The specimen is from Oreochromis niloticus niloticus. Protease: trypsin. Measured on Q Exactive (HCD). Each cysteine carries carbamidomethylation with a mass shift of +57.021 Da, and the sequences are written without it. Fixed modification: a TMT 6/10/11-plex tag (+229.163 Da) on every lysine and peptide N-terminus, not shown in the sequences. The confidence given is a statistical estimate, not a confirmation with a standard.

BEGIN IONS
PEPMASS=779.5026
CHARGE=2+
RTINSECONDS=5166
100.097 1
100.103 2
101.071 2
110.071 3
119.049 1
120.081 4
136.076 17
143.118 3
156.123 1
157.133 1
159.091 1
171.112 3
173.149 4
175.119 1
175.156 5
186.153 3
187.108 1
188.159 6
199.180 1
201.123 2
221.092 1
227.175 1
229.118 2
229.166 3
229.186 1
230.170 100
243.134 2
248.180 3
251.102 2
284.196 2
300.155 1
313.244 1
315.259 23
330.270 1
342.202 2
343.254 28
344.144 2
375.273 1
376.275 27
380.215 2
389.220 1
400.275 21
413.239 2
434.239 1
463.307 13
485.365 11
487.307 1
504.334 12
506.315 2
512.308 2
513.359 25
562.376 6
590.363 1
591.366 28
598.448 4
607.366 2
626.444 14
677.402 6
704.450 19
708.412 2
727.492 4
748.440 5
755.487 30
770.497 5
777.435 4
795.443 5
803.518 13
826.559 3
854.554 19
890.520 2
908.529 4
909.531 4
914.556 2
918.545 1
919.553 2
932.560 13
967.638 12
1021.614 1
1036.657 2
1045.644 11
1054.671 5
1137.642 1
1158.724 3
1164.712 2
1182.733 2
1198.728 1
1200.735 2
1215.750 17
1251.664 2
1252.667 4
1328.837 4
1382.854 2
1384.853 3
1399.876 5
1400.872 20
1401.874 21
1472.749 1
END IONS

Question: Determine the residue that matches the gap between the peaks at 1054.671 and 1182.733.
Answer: Here the gap is 128.062, a match for glutamine (Q) with its residue mass of 128.059.

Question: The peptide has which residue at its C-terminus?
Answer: K = lysine.

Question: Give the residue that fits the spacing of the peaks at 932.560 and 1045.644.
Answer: The residue mass of leucine or isoleucine (L/I) is 113.084, which matches the gap of 113.084.

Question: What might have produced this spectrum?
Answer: IGLLEVLSQK 99%

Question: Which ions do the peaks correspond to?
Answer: 101.07 imm. Q; 143.12 internal GL-CO; 171.11 internal GL; 199.18 internal LL-CO; 201.12 internal LS; 227.18 internal LL; 229.12 internal EV; 230.17 intact tag; 243.13 internal LE; 284.20 internal GLL; 315.26 a1; 342.20 internal LEV; 343.25 b1; 376.28 y1; 400.28 b2; 413.24 internal GLLE; 485.37 a3; 487.31 y2-NH3; 504.33 y2; 513.36 b3; 591.37 y3; 598.45 a4; 626.44 b4; 704.45 y4; 727.49 a5; 755.49 b5; 770.50 prec-H2O 2+; 803.52 y5; 826.56 a6; 854.55 b6; 914.56 y6-H2O; 932.56 y6; 967.64 b7; 1036.66 b8-H2O; 1045.64 y7; 1054.67 b8; 1158.72 y8; 1164.71 b9-H2O; 1182.73 b9; 1198.73 y9-NH3; 1215.75 y9